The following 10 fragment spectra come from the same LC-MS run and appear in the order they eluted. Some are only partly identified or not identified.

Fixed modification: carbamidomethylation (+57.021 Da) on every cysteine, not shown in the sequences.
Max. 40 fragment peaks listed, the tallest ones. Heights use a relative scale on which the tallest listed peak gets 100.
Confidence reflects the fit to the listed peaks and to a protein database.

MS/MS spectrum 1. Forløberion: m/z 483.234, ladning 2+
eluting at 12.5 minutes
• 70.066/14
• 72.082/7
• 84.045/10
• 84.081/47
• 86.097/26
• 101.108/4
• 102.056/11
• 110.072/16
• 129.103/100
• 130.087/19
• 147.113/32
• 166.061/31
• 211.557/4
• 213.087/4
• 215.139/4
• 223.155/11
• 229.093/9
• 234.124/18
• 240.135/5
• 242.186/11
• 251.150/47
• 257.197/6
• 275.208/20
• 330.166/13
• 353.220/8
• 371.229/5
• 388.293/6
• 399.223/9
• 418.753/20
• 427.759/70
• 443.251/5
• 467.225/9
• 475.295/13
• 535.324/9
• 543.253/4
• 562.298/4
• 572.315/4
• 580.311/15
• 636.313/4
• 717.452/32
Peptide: ETVISCEK, 85% or none of these, 15%
Explained intensity: 41%; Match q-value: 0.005
Labelled peaks:
147.113 → y1
636.313 → y5
330.166 → b3
443.251 → b4
129.103 → y1-H2O
130.087 → y1-NH3
213.087 → b2-H2O
102.056 → a1
72.082 → Imm-V
84.045 → Imm-E-H2O
84.081 → Imm-K-NH3
86.097 → Imm-L/I
101.108 → Imm-K

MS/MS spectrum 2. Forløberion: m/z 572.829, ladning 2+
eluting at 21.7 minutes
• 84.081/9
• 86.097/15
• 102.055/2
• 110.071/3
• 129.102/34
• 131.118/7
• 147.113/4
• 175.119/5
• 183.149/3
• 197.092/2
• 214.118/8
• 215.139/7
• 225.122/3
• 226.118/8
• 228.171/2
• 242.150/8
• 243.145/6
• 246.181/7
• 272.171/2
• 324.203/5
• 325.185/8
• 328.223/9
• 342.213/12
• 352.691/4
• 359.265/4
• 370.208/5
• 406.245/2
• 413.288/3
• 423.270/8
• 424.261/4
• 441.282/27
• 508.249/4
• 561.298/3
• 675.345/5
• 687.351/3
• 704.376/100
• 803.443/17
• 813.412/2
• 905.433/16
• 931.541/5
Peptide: VNKVPVTMTR, 99%
Explained intensity: 59%; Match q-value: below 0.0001
Labelled peaks:
175.119 → y1
704.376 → y6
352.691 → y6 2+
803.443 → y7
931.541 → y8
214.118 → b2
342.213 → b3
441.282 → b4
687.351 → y6-NH3
197.092 → b2-NH3
324.203 → b3-H2O
325.185 → b3-NH3
423.270 → b4-H2O
413.288 → a4
228.171 → internal KV
243.145 → internal NK
84.081 → Imm-K-NH3

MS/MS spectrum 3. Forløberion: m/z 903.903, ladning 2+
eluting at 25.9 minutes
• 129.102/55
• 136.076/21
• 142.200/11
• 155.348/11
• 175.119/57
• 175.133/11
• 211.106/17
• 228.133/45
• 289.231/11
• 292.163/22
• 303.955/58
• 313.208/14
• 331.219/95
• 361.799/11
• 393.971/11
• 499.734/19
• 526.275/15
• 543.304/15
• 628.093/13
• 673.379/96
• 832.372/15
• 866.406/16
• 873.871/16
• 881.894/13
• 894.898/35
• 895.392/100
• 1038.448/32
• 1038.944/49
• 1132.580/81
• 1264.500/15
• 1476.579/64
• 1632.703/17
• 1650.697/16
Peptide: CTSFALESCAHPDRR, 90%
Explained intensity: 41%; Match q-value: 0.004
Labelled peaks:
175.119 → y1
331.219 → y2
543.304 → y4
499.734 → y8 2+
1264.500 → b11
1476.579 → b13
1632.703 → b14
313.208 → y2-H2O
526.275 → y4-NH3
894.898 → precursor-H2O 2+
895.392 → precursor-NH3 2+

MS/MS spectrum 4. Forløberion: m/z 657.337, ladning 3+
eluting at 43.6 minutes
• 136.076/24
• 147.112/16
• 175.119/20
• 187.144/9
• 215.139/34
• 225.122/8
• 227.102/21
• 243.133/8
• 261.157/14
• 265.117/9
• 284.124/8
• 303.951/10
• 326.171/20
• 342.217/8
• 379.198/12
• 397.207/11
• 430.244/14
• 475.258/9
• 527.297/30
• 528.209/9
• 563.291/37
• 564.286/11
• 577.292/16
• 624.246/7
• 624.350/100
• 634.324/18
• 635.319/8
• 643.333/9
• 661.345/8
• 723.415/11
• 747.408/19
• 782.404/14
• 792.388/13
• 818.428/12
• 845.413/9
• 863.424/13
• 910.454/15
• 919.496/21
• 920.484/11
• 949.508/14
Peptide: KTQTTTMATGPEVPPPWK, 99%
Explained intensity: 42%; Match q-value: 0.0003
Labelled peaks:
147.112 → y1
430.244 → y3
527.297 → y4
624.350 → y5
723.415 → y6
949.508 → y8
475.258 → y8 2+
661.345 → b6
792.388 → b7
863.424 → b8
643.333 → b6-H2O
845.413 → b8-H2O
284.124 → internal GPE
326.171 → internal PEV

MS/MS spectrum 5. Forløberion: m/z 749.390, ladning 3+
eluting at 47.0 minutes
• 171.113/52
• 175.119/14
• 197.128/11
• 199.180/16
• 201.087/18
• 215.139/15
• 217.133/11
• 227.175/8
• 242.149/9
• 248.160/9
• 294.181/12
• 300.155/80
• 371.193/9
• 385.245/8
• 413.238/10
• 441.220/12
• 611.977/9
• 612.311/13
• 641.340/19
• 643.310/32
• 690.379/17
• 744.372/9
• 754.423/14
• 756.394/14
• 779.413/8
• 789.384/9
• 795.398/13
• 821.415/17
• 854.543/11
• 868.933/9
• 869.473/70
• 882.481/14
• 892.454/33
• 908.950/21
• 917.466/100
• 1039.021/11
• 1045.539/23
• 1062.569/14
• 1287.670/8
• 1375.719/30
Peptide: VAEIPFNSTNKYQLSIHER, 99%
Explained intensity: 52%; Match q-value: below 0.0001
Labelled peaks:
175.119 → y1
441.220 → y3
641.340 → y5
754.423 → y6
882.481 → y7
1045.539 → y8
1287.670 → y10
795.398 → y13 2+
868.933 → y14 2+
917.466 → y15 2+
171.113 → b2
300.155 → b3
413.238 → b4
908.950 → y15-NH3 2+
385.245 → a4
201.087 → internal AE
242.149 → internal QL

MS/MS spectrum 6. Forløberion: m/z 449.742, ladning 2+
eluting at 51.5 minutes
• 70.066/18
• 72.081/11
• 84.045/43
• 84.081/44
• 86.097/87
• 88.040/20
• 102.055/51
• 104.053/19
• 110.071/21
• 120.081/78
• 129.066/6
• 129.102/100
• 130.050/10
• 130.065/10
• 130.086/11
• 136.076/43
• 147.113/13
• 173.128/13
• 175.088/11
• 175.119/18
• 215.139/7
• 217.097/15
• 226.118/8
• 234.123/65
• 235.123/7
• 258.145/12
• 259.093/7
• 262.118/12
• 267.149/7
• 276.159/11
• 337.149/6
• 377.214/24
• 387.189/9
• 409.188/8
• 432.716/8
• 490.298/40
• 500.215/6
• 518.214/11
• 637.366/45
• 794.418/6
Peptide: NFFLTTR, 95%
Explained intensity: 41%; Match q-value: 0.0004
Labelled peaks:
175.119 → y1
377.214 → y3
490.298 → y4
637.366 → y5
262.118 → b2
409.188 → b3
234.123 → a2
215.139 → internal LT
86.097 → Imm-L/I
120.081 → Imm-F

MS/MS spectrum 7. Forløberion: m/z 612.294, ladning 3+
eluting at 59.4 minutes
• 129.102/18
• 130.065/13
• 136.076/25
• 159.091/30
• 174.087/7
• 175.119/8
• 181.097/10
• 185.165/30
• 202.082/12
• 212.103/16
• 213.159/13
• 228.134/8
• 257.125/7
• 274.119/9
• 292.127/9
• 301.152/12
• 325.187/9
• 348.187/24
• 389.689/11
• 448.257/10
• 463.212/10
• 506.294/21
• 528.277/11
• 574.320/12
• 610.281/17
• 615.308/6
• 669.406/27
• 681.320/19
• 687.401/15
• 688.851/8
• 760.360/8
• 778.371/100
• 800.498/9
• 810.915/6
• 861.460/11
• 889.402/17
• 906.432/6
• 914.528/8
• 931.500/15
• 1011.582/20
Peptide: NSVNLSWQQPAFDGGSK, 99%
Explained intensity: 53%; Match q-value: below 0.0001
Labelled peaks:
348.187 → y4
463.212 → y5
610.281 → y6
681.320 → y7
778.371 → y8
389.689 → y8 2+
906.432 → y9
202.082 → b2
301.152 → b3
528.277 → b5
615.308 → b6
129.102 → y1-H2O
760.360 → y8-H2O
889.402 → y9-NH3
174.087 → a2
228.134 → internal NL
257.125 → internal QQ
274.119 → internal SW
159.091 → Imm-W
Probably co-isolated: IVPNILLEQGK/2 at m/z 612.37, with b2 213.159, y5 574.320, y6 687.401, y8 914.528, y9 1011.582

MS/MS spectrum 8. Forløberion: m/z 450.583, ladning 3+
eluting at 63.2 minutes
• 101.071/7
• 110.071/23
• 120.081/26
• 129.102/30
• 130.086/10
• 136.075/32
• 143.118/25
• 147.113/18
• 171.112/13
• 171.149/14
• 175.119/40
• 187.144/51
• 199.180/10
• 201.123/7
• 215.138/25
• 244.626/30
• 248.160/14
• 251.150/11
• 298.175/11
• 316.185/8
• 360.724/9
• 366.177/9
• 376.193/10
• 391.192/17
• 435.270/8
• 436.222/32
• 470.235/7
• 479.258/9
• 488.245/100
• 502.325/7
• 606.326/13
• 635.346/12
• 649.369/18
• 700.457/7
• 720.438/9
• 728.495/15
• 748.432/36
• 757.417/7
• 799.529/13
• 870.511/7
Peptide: TLTIVDTGIGMTK, 50% or TLTLVDTGIGMTK, 50%
I/L variants: identical fragment masses.
Labelled peaks for the first candidate:
147.113 → y1
248.160 → y2
436.222 → y4
606.326 → y6
215.138 → b2
316.185 → b3
129.102 → y1-H2O
130.086 → y1-NH3
298.175 → b3-H2O
187.144 → a2

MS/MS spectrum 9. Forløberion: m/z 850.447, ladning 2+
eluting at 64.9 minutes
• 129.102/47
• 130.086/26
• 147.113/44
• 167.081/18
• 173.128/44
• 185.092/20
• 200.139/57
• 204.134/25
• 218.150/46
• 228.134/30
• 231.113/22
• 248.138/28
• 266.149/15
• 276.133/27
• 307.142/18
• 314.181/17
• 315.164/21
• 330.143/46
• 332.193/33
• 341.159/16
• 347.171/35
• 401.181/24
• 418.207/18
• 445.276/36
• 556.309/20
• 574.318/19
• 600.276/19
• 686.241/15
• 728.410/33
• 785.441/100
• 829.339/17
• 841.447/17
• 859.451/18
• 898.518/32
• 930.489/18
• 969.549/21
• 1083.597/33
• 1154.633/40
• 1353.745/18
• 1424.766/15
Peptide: QFAAQANAIGPWIQGK, 99%
Explained intensity: 66%; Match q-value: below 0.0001
Labelled peaks:
147.113 → y1
204.134 → y2
332.193 → y3
445.276 → y4
728.410 → y6
785.441 → y7
898.518 → y8
969.549 → y9
1083.597 → y10
1154.633 → y11
1424.766 → y14
276.133 → b2
347.171 → b3
418.207 → b4
129.102 → y1-H2O
130.086 → y1-NH3
314.181 → y3-H2O
315.164 → y3-NH3
330.143 → b3-NH3
401.181 → b4-NH3
600.276 → b6-NH3
248.138 → a2
841.447 → precursor-H2O 2+
341.159 → internal GPW

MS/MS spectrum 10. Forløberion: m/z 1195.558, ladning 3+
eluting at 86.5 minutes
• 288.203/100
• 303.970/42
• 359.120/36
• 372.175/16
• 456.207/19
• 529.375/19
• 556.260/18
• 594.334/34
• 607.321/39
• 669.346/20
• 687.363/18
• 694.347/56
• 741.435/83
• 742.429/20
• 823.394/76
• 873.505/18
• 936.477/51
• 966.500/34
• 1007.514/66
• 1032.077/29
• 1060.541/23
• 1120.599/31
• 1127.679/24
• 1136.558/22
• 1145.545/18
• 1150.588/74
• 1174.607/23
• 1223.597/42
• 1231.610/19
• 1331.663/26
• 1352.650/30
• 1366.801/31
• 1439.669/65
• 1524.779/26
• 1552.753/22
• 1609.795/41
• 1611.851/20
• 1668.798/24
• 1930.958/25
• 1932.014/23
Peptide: TTLEELLEEDGEEKMAVDISESEAIESGFDIR, 90%
Explained intensity: 46%; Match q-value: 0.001
Labelled peaks:
288.203 → y2
607.321 → y5
694.347 → y6
823.394 → y7
936.477 → y8
1007.514 → y9
1136.558 → y10
1223.597 → y11
1352.650 → y12
1439.669 → y13
1552.753 → y14
687.363 → b6
556.260 → b5-H2O
669.346 → b6-H2O
372.175 → internal LEE

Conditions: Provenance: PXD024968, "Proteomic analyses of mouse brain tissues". Species sampled: Mus musculus. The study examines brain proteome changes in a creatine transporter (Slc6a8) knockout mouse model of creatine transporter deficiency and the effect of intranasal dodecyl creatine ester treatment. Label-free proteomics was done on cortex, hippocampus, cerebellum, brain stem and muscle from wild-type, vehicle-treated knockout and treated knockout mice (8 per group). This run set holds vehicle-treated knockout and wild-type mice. enzyme=trypsin. The mass spectrometer used was Q Exactive HF, with HCD as the fragmentation method.